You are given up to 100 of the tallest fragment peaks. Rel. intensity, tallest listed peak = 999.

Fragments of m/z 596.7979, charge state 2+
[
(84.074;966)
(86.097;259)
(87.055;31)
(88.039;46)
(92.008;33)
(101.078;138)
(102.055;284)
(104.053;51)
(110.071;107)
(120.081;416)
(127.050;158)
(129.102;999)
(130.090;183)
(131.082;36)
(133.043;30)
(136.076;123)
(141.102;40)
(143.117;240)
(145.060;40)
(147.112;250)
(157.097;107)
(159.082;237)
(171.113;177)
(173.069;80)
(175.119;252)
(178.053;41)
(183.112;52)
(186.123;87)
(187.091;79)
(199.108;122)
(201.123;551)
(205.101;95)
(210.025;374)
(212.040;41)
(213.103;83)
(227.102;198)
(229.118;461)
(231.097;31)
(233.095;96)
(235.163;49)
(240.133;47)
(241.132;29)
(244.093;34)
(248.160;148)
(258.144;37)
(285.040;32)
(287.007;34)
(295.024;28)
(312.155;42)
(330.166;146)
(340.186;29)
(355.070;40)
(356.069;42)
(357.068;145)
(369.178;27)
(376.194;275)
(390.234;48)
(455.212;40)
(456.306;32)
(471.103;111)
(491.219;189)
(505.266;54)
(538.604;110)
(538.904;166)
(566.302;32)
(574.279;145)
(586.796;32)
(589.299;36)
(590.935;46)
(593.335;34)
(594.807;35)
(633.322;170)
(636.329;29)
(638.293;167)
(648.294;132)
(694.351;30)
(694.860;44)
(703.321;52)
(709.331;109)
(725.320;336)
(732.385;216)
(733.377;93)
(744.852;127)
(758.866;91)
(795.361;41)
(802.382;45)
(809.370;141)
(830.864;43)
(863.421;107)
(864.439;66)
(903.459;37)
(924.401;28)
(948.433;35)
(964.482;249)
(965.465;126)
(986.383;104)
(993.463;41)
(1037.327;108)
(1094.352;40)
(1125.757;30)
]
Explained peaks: y1 147.112 | y4 390.234 | y5 505.266 | y6 633.322 | y7 732.385 | y8 863.421 | y9 964.482 | b2 229.118 | b3 330.166 | y1-H2O 129.102 | b3-H2O 312.155 | a2 201.123 | Imm-D 88.039 | Imm-E 102.055 | Imm-M 104.053
Assignment: VETMVQDATAK
ID confidence: firm, 99%
Modifications: none | Elemental formula: C49H85N13O19S | Theoretical neutral mass: 1191.5805 Da | Error: +0.6 ppm

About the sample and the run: The sample was taken from Musa AAB Group. Sample conditions: material: fruit pulp; extract: phenol extraction, ammonium acetate precipitation, tryptic digest. The protease used was trypsin. The peptides were measured on Q Exactive.